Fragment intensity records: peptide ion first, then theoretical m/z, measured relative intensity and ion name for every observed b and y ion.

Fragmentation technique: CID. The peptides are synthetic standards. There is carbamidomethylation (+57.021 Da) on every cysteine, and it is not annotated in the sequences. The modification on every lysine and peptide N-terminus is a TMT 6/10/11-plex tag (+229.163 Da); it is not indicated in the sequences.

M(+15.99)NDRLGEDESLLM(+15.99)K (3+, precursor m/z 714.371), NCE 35
588.779 ... 100 [b8++]
606.275 ... 14 [b3]
653.301 ... 14 [b9++]
753.359 ... 14 [b11++]
768.419 ... 43 [y11++]
809.901 ... 14 [b12++]
965.554 ... 29 [y6]

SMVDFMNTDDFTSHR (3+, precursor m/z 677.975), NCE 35
312.178 ... 5 [y2]
317.202 ... 13 [b1]
324.167 ... 7 [y5++]
381.680 ... 12 [y6++]
399.210 ... 18 [y3]
439.194 ... 5 [y7++]
448.243 ... 12 [b2]
489.717 ... 15 [y8++]
500.258 ... 35 [y4]
546.739 ... 16 [y9++]
547.311 ... 33 [b3]
612.259 ... 17 [y10++]
647.326 ... 39 [y5]
662.338 ... 100 [b4]
685.793 ... 4 [y11++]
743.307 ... 3 [y12++]
762.353 ... 24 [y6]
792.841 ... 3 [y13++]
809.406 ... 68 [b5]
858.361 ... 2 [y14++]
877.380 ... 30 [y7]
929.403 ... 15 [b14++]
940.447 ... 49 [b6]
978.428 ... 23 [y8]
1054.490 ... 16 [b7]
1092.470 ... 22 [y9]
1155.538 ... 3 [b8]
1223.511 ... 2 [y10]
1270.565 ... 3 [b9]
1385.591 ... 4 [b10]

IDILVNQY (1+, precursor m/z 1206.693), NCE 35
343.254 ... 2 [b1]
458.281 ... 60 [b2]
571.365 ... 47 [b3]
684.449 ... 90 [b4]
749.419 ... 6 [y6]
783.518 ... 100 [b5]
897.561 ... 53 [b6]
1025.619 ... 95 [b7]

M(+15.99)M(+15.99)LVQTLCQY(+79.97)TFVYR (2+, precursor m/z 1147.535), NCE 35
338.182 ... 28 [y2]
377.206 ... 40 [b1]
437.251 ... 13 [y3]
524.241 ... 28 [b2]
528.731 ... 1 [y7++]
584.319 ... 31 [y4]
608.746 ... 34 [y8++]
637.325 ... 37 [b3]
665.289 ... 6 [y9++]
685.367 ... 29 [y5]
715.812 ... 14 [y10++]
736.393 ... 100 [b4]
779.842 ... 14 [y11++]
829.376 ... 23 [y12++]
864.452 ... 74 [b5]
885.918 ... 23 [y13++]
928.396 ... 69 [y6]
959.436 ... 26 [y14++]
965.500 ... 49 [b6]
1056.455 ... 56 [y7]
1078.584 ... 71 [b7]
1216.486 ... 53 [y8]
1238.615 ... 38 [b8]
1329.570 ... 79 [y9]
1366.673 ... 45 [b9]
1430.617 ... 90 [y10]
1558.676 ... 20 [y11]
1609.703 ... 7 [b10]
1657.744 ... 37 [y12]
1710.750 ... 7 [b11]
1770.828 ... 12 [y13]
1857.819 ... 12 [b12]
1917.864 ... 17 [y14]
1956.887 ... 17 [b13]

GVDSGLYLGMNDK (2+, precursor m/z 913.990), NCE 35
287.192 ... 7 [b1]
376.276 ... 74 [y1]
386.260 ... 11 [b2]
491.303 ... 8 [y2]
501.287 ... 100 [b3]
588.319 ... 16 [b4]
591.823 ... 1 [y8++]
605.346 ... 13 [y3]
645.341 ... 20 [b5]
663.850 ... 1 [y10++]
736.386 ... 12 [y4]
758.425 ... 46 [b6]
793.408 ... 65 [y5]
906.492 ... 12 [y6]
921.488 ... 33 [b7]
1034.572 ... 44 [b8]
1069.555 ... 35 [y7]
1091.593 ... 16 [b9]
1182.639 ... 7 [y8]
1222.634 ... 12 [b10]
1239.661 ... 23 [y9]
1326.693 ... 98 [y10]
1336.677 ... 9 [b11]
1441.719 ... 15 [y11]
1451.704 ... 72 [b12]
1540.788 ... 3 [y12]

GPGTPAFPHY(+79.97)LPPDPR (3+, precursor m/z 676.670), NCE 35
272.172 ... 25 [y2]
542.314 ... 2 [b4]
546.295 ... 1 [b9++]
581.304 ... 1 [y5]
586.268 ... 2 [y9++]
639.366 ... 1 [b5]
659.803 ... 1 [y10++]
667.810 ... 5 [b10++]
710.403 ... 2 [b6]
724.352 ... 17 [b11++]
857.472 ... 3 [b7]
871.409 ... 4 [y15++]
878.919 ... 100 [b14++]
927.445 ... 1 [b15++]
937.418 ... 1 [y7]
1447.697 ... 2 [b11]

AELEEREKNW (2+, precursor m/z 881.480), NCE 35
301.207 ... 4 [b1]
430.250 ... 17 [b2]
481.274 ... 5 [y5++]
543.334 ... 10 [b3]
545.796 ... 11 [y6++]
610.317 ... 1 [y7++]
666.859 ... 36 [y8++]
672.377 ... 34 [b4]
676.398 ... 17 [y3]
722.414 ... 26 [b8++]
731.380 ... 15 [y9++]
779.435 ... 100 [b9++]
801.419 ... 28 [b5]
805.441 ... 13 [y4]
957.520 ... 5 [b6]
961.542 ... 29 [y5]
1086.563 ... 13 [b7]
1090.584 ... 25 [y6]
1219.627 ... 7 [y7]
1332.711 ... 10 [y8]
1443.821 ... 2 [b8]
1461.754 ... 2 [y9]

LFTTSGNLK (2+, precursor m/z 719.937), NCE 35
343.254 ... 61 [b1]
376.276 ... 41 [y1]
489.360 ... 20 [y2]
490.323 ... 53 [b2]
548.814 ... 3 [y8++]
591.370 ... 34 [b3]
603.403 ... 12 [y3]
660.424 ... 43 [y4]
692.418 ... 26 [b4]
747.456 ... 51 [y5]
779.450 ... 20 [b5]
836.472 ... 8 [b6]
848.504 ... 55 [y6]
949.552 ... 79 [y7]
950.514 ... 53 [b7]
1063.599 ... 27 [b8]
1096.620 ... 100 [y8]

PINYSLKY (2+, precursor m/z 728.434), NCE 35
440.307 ... 16 [b2]
539.339 ... 19 [y2]
554.350 ... 18 [b3]
565.326 ... 1 [y7++]
637.897 ... 100 [b7++]
652.423 ... 8 [y3]
717.413 ... 11 [b4]
739.455 ... 19 [y4]
804.445 ... 10 [b5]
902.518 ... 20 [y5]
917.529 ... 10 [b6]
1016.561 ... 33 [y6]
1129.646 ... 8 [y7]

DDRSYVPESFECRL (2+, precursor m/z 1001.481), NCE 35
345.197 ... 8 [b1]
448.234 ... 12 [y3]
460.224 ... 9 [b2]
596.296 ... 1 [b8++]
616.325 ... 3 [b3]
693.822 ... 17 [y11++]
724.345 ... 1 [y5]
771.872 ... 57 [y12++]
777.867 ... 3 [b11++]
811.377 ... 26 [y6]
829.386 ... 100 [y13++]
857.883 ... 2 [b12++]
866.421 ... 4 [b5]
935.933 ... 82 [b13++]
940.419 ... 2 [y7]
965.489 ... 21 [b6]
1037.472 ... 15 [y8]
1136.541 ... 4 [y9]
1191.584 ... 16 [b8]
1299.604 ... 4 [y10]
1386.636 ... 9 [y11]
1425.685 ... 2 [b10]
1542.737 ... 5 [y12]
1554.727 ... 10 [b11]
1657.764 ... 6 [y13]

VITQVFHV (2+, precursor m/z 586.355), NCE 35
255.145 ... 20 [y2]
329.239 ... 3 [b1]
402.214 ... 9 [y3]
442.323 ... 3 [b2]
501.282 ... 3 [y4]
527.816 ... 100 [b7++]
543.370 ... 2 [b3]
671.429 ... 18 [b4]
730.388 ... 1 [y6]
770.497 ... 44 [b5]
843.472 ... 3 [y7]
917.566 ... 82 [b6]

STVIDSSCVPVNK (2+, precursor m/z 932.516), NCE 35
317.202 ... 3 [b1]
376.276 ... 8 [y1]
418.250 ... 8 [b2]
473.273 ... 5 [y6++]
490.319 ... 15 [y2]
517.318 ... 20 [b3]
589.387 ... 2 [y3]
630.402 ... 16 [b4]
686.440 ... 100 [y4]
745.429 ... 85 [b5]
785.508 ... 11 [y5]
832.461 ... 10 [b6]
919.493 ... 5 [b7]
945.539 ... 7 [y6]
1032.571 ... 9 [y7]
1079.524 ... 17 [b8]
1119.603 ... 62 [y8]
1178.592 ... 47 [b9]
1234.630 ... 21 [y9]
1347.714 ... 14 [y10]
1374.714 ... 7 [b11]
1446.782 ... 5 [y11]
1488.757 ... 4 [b12]
1547.830 ... 4 [y12]